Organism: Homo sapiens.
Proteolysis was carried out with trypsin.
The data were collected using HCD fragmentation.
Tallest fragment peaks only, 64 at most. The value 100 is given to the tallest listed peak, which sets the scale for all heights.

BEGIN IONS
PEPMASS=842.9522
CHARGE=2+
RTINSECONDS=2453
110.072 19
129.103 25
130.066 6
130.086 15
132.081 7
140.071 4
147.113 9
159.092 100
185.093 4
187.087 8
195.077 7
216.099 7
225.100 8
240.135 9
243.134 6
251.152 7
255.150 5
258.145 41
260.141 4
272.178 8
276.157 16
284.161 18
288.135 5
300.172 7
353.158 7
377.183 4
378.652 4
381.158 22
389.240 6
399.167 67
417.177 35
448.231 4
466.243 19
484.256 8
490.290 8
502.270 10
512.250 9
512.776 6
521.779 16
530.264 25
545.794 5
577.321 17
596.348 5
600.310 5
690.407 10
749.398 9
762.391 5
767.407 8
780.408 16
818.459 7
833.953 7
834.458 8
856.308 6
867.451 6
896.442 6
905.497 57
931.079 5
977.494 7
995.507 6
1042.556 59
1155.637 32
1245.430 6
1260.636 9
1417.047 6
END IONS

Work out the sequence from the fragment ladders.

The precursor ion at m/z 842.9522 carries charge 2+, so its neutral mass is 1683.890 Da.

Start at 19.018 (water plus a proton) and follow the y series from the C-terminus:
y1 147.113: +128.095 = K
y2 276.157: +129.044 = E
y3 389.240: +113.083 = L/I
y4 490.290: +101.050 = T
y5 577.321: +87.031 = S
y6 690.407: +113.086 = L/I
y7 818.459: +128.052 = Q
y8 905.497: +87.038 = S
y9 1042.556: +137.059 = H
y10 1155.637: +113.081 = L/I
MH+ minus the last y ion: 529.26 = a gap of unknown composition

b ladder (N-terminus first), start = proton (1.007):
b ion 417.177: +416.170 = a gap of unknown composition
b ion 530.264: +113.087 = L/I
b ion 780.408: +250.144 = a gap that could be H + L/I
b ion 995.507: +215.099 = a gap that could be N + T, or Q + S

Result: <gap 416.170>LLHSQLSTLEK, incomplete where a mass is shown. L stands for leucine or isoleucine, which have the same mass.

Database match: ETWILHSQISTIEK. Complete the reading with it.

416.170 = ETW (calculated 416.170)
The peptide's calculated mass is 1683.883 Da.

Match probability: 99%
Peaks accounted for:
ion	m/z
immonium H	110.072
y1-H2O	129.103
y1-NH3	130.086
y1	147.113
immonium W	159.092
internal SQ	216.099
internal HS	225.100
internal IE	243.134
internal LH	251.152
y2-H2O	258.145
internal TW-CO	260.141
internal WI-CO	272.178
y2	276.157
internal TW	288.135
internal WI	300.172
internal HSQ	353.158
y3	389.240
b3-H2O	399.167
b3	417.177
internal LHSQ	466.243
y4	490.290
a4	502.270
b4-H2O	512.250
y9-H2O(2+)	512.776
y9(2+)	521.779
b4	530.264
b9-H2O(2+)	545.794
y5	577.321
y6	690.407
b6-H2O	762.391
b6	780.408
y7	818.459
parent-H2O(2+)	833.953
parent-H2O(2+) M+1	834.458
y8	905.497
b8-H2O	977.494
b8	995.507
y9	1042.556
y10	1155.637